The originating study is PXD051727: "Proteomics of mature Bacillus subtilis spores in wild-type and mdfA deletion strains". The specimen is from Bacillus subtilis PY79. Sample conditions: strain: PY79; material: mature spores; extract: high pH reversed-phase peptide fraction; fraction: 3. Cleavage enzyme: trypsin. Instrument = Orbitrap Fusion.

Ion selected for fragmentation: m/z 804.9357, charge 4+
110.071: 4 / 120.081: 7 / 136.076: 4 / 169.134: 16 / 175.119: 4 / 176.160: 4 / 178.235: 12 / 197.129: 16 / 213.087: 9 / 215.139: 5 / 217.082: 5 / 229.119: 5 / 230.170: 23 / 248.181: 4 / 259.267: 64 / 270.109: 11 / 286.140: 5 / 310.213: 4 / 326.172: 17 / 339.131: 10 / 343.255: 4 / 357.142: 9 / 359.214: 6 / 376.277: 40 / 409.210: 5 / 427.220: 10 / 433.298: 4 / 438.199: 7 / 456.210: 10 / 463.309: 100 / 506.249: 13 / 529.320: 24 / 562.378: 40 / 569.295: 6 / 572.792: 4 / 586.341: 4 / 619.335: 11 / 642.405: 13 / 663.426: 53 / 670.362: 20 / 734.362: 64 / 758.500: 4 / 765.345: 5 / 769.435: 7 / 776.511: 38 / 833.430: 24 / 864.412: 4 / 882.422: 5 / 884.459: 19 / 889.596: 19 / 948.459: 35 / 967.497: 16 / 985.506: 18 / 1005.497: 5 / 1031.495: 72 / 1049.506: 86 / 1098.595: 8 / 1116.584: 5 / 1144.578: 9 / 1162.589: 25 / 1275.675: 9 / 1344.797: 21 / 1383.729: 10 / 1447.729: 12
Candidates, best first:
1) [TMT6plex]-EM[Oxidation]IDVNTIIGDPVETPDGSVILTVSK[TMT6plex] (90%)
Mods: a TMT 6/10/11-plex tag on the N-terminus, oxidation on M2 and a TMT 6/10/11-plex tag on K26
Elemental formula: C135[13C]8H240N30[15N]2O48S
Calculated mass: 3215.7253 Da
Precursor mass error: -3.6 ppm
Backbone bonds with an ion: 12 of 25
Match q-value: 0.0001
Source protein: Uncharacterized spore protein YtfJ (ytfJ, O34806)
Measured neutral mass: 3215.714 Da
Peak annotations: int(PV-CO) (169.134), int(PV) (197.129), int(DP) (213.087), int(TI) (215.139), int(ID) (229.119), whole tag (230.170), int(GDP) (270.109), int(IGD) (286.140), int(PVE) (326.172), int(PDGS) (357.142), b1 (359.214), y1 (376.277), int(PVET) (427.220), int(PDGSV) (456.210), y2 (463.309), b2 (506.249), y3 (562.378), int(PDGSVI) (569.295), b3 (619.335), y4 (663.426), b4-CH4SO (670.362), b4 (734.362), y5-H2O (758.500), b5-CH4SO (769.435), y5 (776.511), b5 (833.430), y6 (889.596), b7-NH3 (1031.495), b8-NH3 (1144.578), y11 (1344.797)